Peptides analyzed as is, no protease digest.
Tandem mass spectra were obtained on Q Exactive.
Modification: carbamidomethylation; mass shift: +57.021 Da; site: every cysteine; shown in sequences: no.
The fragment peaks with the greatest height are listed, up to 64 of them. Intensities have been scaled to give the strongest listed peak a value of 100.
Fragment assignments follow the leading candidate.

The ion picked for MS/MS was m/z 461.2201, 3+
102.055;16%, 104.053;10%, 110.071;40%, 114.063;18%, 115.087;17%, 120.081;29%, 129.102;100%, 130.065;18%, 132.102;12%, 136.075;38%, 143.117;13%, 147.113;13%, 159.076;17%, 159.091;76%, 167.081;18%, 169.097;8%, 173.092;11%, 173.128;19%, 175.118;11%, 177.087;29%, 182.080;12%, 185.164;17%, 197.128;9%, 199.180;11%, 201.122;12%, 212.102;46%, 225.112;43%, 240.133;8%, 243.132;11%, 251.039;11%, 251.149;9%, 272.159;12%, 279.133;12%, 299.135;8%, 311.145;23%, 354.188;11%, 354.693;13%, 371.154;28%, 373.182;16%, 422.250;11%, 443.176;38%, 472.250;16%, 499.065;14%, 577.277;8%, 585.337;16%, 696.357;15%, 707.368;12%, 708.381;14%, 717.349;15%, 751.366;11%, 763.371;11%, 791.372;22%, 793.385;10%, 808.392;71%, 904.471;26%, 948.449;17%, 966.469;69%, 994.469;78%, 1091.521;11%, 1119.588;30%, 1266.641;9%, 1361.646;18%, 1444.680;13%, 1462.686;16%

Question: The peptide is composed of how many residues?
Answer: Residue count: 13.

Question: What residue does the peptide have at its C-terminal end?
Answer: The residue is alanine (A).

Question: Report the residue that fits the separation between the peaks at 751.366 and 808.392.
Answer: The two peaks differ by 57.026; this matches glycine (G), residue mass 57.021.

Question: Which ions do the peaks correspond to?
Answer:
m/z 102.055: Imm-E
m/z 110.071: Imm-H
m/z 159.076: y2-H2O
m/z 159.091: Imm-W
m/z 169.097: b2-NH3
m/z 177.087: y2
m/z 299.135: int PNS
m/z 371.154: y4-NH3
m/z 422.250: b4
m/z 751.366: b7
m/z 791.372: b8-NH3
m/z 808.392: b8
m/z 966.469: a9
m/z 994.469: b9
m/z 1091.521: b10

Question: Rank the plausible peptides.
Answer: KGVHAEEGWPNSA (confidence 0.99)

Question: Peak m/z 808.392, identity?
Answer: The peak at m/z 808.392 is assigned to b8, which represents the first 8 residues (KGVHAEEG), charge 1+.